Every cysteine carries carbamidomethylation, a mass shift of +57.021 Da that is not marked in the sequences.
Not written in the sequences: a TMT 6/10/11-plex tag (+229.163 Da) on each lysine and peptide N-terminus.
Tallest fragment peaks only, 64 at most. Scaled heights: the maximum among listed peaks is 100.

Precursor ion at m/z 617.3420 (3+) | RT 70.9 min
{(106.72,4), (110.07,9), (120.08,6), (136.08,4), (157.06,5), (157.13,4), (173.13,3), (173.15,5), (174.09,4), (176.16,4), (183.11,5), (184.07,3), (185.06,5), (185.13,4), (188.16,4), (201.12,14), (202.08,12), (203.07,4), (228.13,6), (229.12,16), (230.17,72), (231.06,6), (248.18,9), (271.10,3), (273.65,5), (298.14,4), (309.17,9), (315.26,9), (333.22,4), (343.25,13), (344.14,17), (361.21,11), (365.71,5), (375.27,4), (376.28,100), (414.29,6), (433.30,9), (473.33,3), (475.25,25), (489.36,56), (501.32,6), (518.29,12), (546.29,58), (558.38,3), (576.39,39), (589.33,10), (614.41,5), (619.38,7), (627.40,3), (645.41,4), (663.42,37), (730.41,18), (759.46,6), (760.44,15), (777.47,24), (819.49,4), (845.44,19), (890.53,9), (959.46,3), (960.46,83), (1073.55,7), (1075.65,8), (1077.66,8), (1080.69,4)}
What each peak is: 376.28 y1, 960.46 b7, 230.17 whole tag, 546.29 b3, 489.36 y2, 576.39 y3, 663.42 y4, 475.25 b2, 777.47 y5, 845.44 b6, 730.41 b5, 344.14 LDD internal, 229.12 LD internal, 760.44 y5-NH3, 201.12 SL internal, 518.29 a3, 202.08 NS internal, 361.21 b1, 1073.55 b8, 759.46 y5-H2O, 231.06 DD internal, 228.13 LN internal, 183.11 SL-H2O internal, 645.41 y4-H2O, 174.09 NS-CO internal, 333.22 a1, 157.13 AL-CO internal, 185.13 AL internal, 203.07 DD-CO internal, 173.13 SL-CO internal, 184.07 NS-H2O internal, 558.38 y3-H2O
Candidate: MNAALDDLNSSLK
Chance of being right: 0.99
Monoisotopic mass: 1849.0021 Da
Cleavages seen: 11 of 12
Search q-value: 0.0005
Neutral mass: 1849.004 Da

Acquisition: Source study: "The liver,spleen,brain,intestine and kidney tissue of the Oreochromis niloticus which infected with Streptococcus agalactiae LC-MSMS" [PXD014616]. Biological source: Oreochromis niloticus niloticus. Experimental condition: fraction: 10. The protease here was trypsin. Peptides were fragmented with HCD and the spectra were recorded on Q Exactive.